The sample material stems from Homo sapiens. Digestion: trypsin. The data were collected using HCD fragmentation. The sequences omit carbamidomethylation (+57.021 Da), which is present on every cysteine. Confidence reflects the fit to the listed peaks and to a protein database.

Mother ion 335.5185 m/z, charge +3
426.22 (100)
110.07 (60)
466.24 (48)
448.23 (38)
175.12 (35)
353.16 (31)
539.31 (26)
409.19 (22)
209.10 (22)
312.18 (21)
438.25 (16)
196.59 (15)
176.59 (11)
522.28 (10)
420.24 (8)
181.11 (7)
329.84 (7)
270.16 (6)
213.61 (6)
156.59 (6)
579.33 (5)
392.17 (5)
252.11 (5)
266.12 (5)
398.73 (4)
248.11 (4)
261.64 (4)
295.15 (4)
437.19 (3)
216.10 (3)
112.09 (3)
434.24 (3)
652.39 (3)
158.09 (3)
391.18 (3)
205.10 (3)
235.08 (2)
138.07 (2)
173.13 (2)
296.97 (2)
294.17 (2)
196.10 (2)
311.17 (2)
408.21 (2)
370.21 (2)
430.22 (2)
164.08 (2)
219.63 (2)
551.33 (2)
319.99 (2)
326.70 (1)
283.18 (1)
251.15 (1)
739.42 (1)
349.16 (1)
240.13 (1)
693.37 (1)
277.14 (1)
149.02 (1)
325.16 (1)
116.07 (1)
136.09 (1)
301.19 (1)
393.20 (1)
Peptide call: HAGSLLNHR
Reliability: 50%
Not ruled out: HAGSLINHR [50%]
I/L variants: identical fragment masses.
Fragment matches for the first candidate: y1 +R 175.12 | y2 +H 312.18 | y2 2+ 156.59 | y3 +N 426.22 | y3 2+ 213.61 | y4 +L 539.31 | y4 2+ 270.16 | y5 +L 652.39 | y5 2+ 326.70 | y6 +S 739.42 | y6 2+ 370.21 | y7 2+ +G 398.73 | y8 2+ +A 434.24 | b2 +HA 209.10 | b3 +G 266.12 | b4 +S 353.16 | b5 +L 466.24 | b6 +L 579.33 | b7 +N 693.37 | y1-NH3 158.09 | y2-H2O 294.17 | y2-NH3 295.15 | y3-H2O 408.21 | y3-NH3 409.19 | y3-NH3 2+ 205.10 | y4-NH3 522.28 | y4-NH3 2+ 261.64 | b3-H2O 248.11 | b5-H2O 448.23 | a2 181.11 | a4 325.16 | a5 438.25 | a6 551.33 | p-NH3 3+ 329.84 | int(AGS) 216.10 | int(NH) 252.11 | imm H 110.07 | imm R-NH3 112.09